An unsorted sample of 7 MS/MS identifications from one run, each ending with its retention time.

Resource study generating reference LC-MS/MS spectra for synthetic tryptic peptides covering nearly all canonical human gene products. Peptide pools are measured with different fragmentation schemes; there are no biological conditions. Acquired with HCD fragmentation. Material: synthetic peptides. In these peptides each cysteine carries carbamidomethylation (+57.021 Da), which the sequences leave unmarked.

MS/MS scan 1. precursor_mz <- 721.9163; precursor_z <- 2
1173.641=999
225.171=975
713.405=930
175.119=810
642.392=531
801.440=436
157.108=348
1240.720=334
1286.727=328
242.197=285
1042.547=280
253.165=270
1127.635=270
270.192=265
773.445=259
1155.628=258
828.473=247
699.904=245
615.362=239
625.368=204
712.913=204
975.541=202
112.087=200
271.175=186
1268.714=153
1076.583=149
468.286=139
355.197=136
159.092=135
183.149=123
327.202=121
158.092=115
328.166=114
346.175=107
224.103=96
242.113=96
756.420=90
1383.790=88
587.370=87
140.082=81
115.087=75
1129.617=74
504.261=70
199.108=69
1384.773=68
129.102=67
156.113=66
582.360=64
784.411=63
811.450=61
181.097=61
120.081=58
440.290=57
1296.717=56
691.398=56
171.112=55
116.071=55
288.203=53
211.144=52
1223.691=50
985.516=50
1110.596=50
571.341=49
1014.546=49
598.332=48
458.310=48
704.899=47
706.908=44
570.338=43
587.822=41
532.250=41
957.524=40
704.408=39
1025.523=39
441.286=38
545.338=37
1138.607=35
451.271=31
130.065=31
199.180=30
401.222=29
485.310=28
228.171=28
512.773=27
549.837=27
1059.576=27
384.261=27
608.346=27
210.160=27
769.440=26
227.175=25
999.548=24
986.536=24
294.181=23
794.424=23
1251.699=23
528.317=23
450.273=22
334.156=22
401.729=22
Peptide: RLPTFWPSGLLR
P(correct): 0.99
Close rivals: -
Fragment matches: y1 at 175.12, y2 at 288.20, y4 at 458.31, y5 at 545.34, y6 at 642.39, y7 at 828.47, y8 at 975.54, y9 at 1076.58, y10 at 1173.64, y11 at 1286.73, b2 at 270.19, b5 at 615.36, b6 at 801.44, b6 2+ at 401.22, b8 at 985.52, b9 at 1042.55, b10 at 1155.63, b11 at 1268.71, y1-H2O at 157.11, y1-NH3 at 158.09, y2-NH3 at 271.18, y3-NH3 at 384.26, y4-NH3 at 441.29, y5-NH3 at 528.32, y6-NH3 at 625.37, y7-NH3 at 811.45, y8-H2O at 957.52, b2-NH3 at 253.17, b4-NH3 at 451.27, b5-NH3 at 598.33, b6-NH3 at 784.41, b9-NH3 at 1025.52, b9-H2O 2+ at 512.77, b10-NH3 at 1138.61, a2 at 242.20, a5 at 587.37, a6 at 773.45, a9 at 1014.55, a10 at 1127.64, a11 at 1240.72, precursor-H2O 2+ at 712.91, precursor-NH3 2+ at 713.41, GL internal at 171.11, PT-H2O internal at 181.10, LP-CO internal at 183.15, PT internal at 199.11, LL-CO internal at 199.18, LP internal at 211.14, PSG-H2O internal at 224.10, LL internal at 227.18, PSG internal at 242.11, PTF-H2O internal at 328.17, FW internal at 334.16, PTF internal at 346.18, PSGL internal at 355.20, imm R-NH3 at 112.09, imm F at 120.08, imm W at 159.09
Eluted at 49.3 min

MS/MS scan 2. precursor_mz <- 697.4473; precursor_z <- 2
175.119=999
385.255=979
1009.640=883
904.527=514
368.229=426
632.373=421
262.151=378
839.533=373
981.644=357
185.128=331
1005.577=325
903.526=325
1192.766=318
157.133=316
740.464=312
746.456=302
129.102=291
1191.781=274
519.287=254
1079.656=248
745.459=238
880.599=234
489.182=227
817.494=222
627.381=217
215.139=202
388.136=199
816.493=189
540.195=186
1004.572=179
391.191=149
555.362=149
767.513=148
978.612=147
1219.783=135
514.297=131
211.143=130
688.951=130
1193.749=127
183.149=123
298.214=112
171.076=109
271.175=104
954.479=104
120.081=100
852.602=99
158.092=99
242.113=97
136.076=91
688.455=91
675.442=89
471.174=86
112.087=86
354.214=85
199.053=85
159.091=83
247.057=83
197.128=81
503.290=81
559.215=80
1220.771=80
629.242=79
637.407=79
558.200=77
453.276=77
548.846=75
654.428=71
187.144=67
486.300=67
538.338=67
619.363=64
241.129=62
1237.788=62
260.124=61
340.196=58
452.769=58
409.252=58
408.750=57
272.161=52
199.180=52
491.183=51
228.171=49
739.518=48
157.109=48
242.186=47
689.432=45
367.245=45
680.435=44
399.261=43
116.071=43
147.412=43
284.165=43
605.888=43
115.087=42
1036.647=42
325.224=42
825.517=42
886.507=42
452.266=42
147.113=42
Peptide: ALLTRVLLEPLR
P(correct): 0.99
Close rivals: -
Fragment matches: y1 at 175.12, y3 at 385.26, y4 at 514.30, y5 at 627.38, y6 at 740.46, y7 at 839.53, y9 2+ at 548.85, b2 at 185.13, b3 at 298.21, b4 at 399.26, b5 at 555.36, b6 at 654.43, b7 at 767.51, b8 at 880.60, b9 at 1009.64, b11 at 1219.78, y1-H2O at 157.11, y1-NH3 at 158.09, y2-NH3 at 271.18, y3-H2O at 367.25, y3-NH3 at 368.23, y8-NH3 at 978.61, y9-NH3 at 1079.66, b5-NH3 at 538.34, b6-NH3 at 637.41, a2 at 157.13, a7 at 739.52, a8 at 852.60, a9 at 981.64, a11 at 1191.78, PL-CO internal at 183.15, LT-CO internal at 187.14, LT-H2O internal at 197.13, PL internal at 211.14, LT internal at 215.14, imm R-NH3 at 112.09
Eluted at 46.5 min

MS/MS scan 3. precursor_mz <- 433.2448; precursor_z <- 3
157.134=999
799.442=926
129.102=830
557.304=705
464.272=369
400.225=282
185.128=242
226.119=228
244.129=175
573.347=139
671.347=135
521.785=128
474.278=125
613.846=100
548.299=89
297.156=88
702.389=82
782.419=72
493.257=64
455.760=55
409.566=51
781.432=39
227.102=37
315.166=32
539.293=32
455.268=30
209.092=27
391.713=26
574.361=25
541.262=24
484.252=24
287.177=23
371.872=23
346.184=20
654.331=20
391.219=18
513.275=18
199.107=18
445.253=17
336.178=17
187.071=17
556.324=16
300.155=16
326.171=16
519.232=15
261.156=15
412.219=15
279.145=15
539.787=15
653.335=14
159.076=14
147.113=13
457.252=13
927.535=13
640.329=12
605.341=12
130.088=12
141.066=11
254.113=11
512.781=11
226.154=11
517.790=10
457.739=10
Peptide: ALADKPEVGRNK
P(correct): 0.99
Close rivals: -
Fragment matches: y1 at 147.11, y2 at 261.16, y4 at 474.28, y5 at 573.35, y5 2+ at 287.18, y6 at 702.39, y7 at 799.44, y7 2+ at 400.23, y8 at 927.54, y8 2+ at 464.27, y9 2+ at 521.79, y10 2+ at 557.30, y10 3+ at 371.87, y11 2+ at 613.85, y11 3+ at 409.57, b2 at 185.13, y1-H2O at 129.10, y1-NH3 at 130.09, y2-NH3 at 244.13, y4-NH3 at 457.25, y5-NH3 at 556.32, y7-H2O at 781.43, y7-NH3 at 782.42, y7-H2O 2+ at 391.22, y7-NH3 2+ at 391.71, y8-H2O 2+ at 455.27, y8-NH3 2+ at 455.76, y9-H2O 2+ at 512.78, y9-NH3 2+ at 513.28, y10-H2O 2+ at 548.30, a2 at 157.13, AD-CO internal at 159.08, AD internal at 187.07, PE-CO internal at 199.11, PE-H2O internal at 209.09, KP internal at 226.15, PE internal at 227.10, LAD internal at 300.16, ADK internal at 315.17, PEV internal at 326.17, ADKP internal at 412.22, PEVGR internal at 539.29, PEVGRN internal at 653.34
Eluted at 13.1 min

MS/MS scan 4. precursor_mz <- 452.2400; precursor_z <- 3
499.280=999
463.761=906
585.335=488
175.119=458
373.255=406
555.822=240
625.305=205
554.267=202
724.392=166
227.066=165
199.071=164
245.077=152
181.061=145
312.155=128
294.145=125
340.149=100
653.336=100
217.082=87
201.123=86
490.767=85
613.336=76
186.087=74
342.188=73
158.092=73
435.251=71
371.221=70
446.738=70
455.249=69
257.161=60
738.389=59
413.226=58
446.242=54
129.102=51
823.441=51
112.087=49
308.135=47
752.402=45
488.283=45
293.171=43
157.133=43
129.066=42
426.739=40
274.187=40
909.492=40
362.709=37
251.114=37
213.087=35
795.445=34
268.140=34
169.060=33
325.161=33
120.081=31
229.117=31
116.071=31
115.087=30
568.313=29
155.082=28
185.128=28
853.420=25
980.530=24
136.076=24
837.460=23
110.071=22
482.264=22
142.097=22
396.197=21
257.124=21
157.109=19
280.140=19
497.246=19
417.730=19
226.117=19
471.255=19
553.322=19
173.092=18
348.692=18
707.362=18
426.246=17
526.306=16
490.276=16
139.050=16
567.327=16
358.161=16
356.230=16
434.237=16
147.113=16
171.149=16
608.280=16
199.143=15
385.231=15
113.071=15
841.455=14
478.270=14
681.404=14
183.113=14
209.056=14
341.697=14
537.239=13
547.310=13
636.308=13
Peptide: EDLAGQRPDVVR
P(correct): 0.99
Close rivals: -
Fragment matches: y1 at 175.12, y2 at 274.19, y3 at 373.26, y4 at 488.28, y5 at 585.34, y5 2+ at 293.17, y6 2+ at 371.22, y7 2+ at 435.25, y8 2+ at 463.76, y9 2+ at 499.28, y10 2+ at 555.82, y11 2+ at 613.34, b2 at 245.08, b3 at 358.16, y1-H2O at 157.11, y1-NH3 at 158.09, y2-NH3 at 257.16, y3-NH3 at 356.23, y4-NH3 at 471.26, y5-H2O at 567.33, y5-NH3 at 568.31, y6-NH3 2+ at 362.71, y7-H2O 2+ at 426.25, y7-NH3 2+ at 426.74, y8-NH3 at 909.49, y8-NH3 2+ at 455.25, y9-NH3 at 980.53, y9-H2O 2+ at 490.28, y9-NH3 2+ at 490.77, y10-NH3 2+ at 547.31, b2-H2O at 227.07, b3-H2O at 340.15, a2 at 217.08, AG internal at 129.07, LA-CO internal at 157.13, VV-CO internal at 171.15, LA internal at 185.13, GQ internal at 186.09, VV internal at 199.14, DL-CO internal at 201.12, PD internal at 213.09, DL internal at 229.12, AGQ internal at 257.12, PDV internal at 312.16, GQR internal at 342.19, AGQR internal at 413.23, QRPD internal at 497.25, imm R-NH3 at 112.09
Eluted at 22.3 min

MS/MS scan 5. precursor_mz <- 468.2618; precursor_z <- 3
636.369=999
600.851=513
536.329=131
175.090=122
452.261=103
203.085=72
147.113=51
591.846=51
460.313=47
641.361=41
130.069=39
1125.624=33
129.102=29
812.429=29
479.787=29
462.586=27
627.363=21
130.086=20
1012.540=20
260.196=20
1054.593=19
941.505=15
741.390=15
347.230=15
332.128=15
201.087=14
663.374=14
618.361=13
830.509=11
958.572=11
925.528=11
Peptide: MAELQVRDLSLK
P(correct): 0.99
Close rivals: -
Fragment matches: y1 at 147.11, y2 at 260.20, y3 at 347.23, y4 at 460.31, y7 at 830.51, y8 at 958.57, y8 2+ at 479.79, y9 2+ at 536.33, y10 2+ at 600.85, y11 2+ at 636.37, b2 at 203.09, b3 at 332.13, y1-H2O at 129.10, y1-NH3 at 130.09, y10-H2O 2+ at 591.85, y11-H2O 2+ at 627.36, a2 at 175.09, precursor-NH3 3+ at 462.59, AE internal at 201.09
Eluted at 36.7 min

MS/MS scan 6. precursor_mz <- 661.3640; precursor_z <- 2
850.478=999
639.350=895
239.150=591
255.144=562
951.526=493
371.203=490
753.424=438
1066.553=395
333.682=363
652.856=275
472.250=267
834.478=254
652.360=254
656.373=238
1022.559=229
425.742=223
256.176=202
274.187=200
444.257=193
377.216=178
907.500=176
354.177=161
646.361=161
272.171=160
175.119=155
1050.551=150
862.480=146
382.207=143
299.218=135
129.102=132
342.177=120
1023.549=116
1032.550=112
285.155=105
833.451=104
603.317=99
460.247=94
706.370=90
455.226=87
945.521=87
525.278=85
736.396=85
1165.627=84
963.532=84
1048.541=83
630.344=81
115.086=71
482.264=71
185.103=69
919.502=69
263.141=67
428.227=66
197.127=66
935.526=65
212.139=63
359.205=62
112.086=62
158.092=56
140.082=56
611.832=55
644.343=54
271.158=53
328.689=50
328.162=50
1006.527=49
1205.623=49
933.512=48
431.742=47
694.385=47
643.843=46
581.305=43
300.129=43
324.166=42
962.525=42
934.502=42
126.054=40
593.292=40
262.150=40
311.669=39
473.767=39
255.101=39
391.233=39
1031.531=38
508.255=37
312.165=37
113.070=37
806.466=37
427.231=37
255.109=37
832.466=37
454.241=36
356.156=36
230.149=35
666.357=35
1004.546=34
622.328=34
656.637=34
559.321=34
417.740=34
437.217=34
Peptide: VRDTPPPVTSPR
P(correct): 0.99
Close rivals: -
Fragment matches: y1 at 175.12, y2 at 272.17, y3 at 359.21, y4 at 460.25, y5 at 559.32, y6 at 656.37, y6 2+ at 328.69, y7 at 753.42, y7 2+ at 377.22, y8 at 850.48, y8 2+ at 425.74, y9 at 951.53, y10 at 1066.55, y11 2+ at 611.83, b2 at 256.18, b3 at 371.20, b4 at 472.25, b6 at 666.36, b6 2+ at 333.68, b7 2+ at 382.21, b8 at 862.48, b8 2+ at 431.74, b9 at 963.53, b9 2+ at 482.26, b10 at 1050.55, y1-NH3 at 158.09, y2-NH3 at 255.14, y3-NH3 at 342.18, y6-NH3 at 639.35, y7-NH3 at 736.40, y8-H2O at 832.47, y8-NH3 at 833.45, y9-H2O at 933.51, y9-NH3 at 934.50, y10-H2O at 1048.54, y11-NH3 at 1205.62, y11-NH3 2+ at 603.32, b2-NH3 at 239.15, b3-NH3 at 354.18, b4-H2O at 454.24, b4-NH3 at 455.23, b9-H2O at 945.52, b10-H2O at 1032.55, a4 at 444.26, a8 at 834.48, a9 at 935.53, a10 at 1022.56, precursor-H2O 2+ at 652.36, precursor-NH3 2+ at 652.86, PV internal at 197.13, PPPV internal at 391.23, imm R-NH3 at 112.09
Eluted at 18.7 min

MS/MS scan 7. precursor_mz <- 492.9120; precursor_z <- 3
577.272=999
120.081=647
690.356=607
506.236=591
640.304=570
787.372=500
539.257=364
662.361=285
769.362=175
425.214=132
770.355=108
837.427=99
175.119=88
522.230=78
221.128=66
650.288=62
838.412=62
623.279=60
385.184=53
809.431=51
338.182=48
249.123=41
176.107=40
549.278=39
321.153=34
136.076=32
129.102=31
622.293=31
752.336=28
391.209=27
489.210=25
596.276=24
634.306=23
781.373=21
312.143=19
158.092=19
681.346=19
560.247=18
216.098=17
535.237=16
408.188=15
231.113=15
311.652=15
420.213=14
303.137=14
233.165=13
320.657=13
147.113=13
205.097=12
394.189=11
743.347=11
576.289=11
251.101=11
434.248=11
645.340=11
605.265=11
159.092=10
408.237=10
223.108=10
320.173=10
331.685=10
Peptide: RYADAIFTNSYR
P(correct): 0.99
Close rivals: -
Fragment matches: y1 at 175.12, y2 at 338.18, y3 at 425.21, y4 at 539.26, y5 at 640.30, y5 2+ at 320.66, y6 at 787.37, y6 2+ at 394.19, b2 at 320.17, b3 at 391.21, b4 at 506.24, b5 at 577.27, b6 at 690.36, b7 at 837.43, y1-NH3 at 158.09, y2-NH3 at 321.15, y3-NH3 at 408.19, y4-NH3 at 522.23, y5-H2O at 622.29, y5-NH3 at 623.28, y5-H2O 2+ at 311.65, y5-NH3 2+ at 312.14, y6-H2O at 769.36, y6-H2O 2+ at 385.18, b4-NH3 at 489.21, b5-NH3 at 560.25, a5 at 549.28, a6 at 662.36, a7 at 809.43, TN internal at 216.10, FT-CO internal at 221.13, SY-CO internal at 223.11, FT-H2O internal at 231.11, FT internal at 249.12, SY internal at 251.10, imm F at 120.08, imm Y at 136.08
Eluted at 31.7 min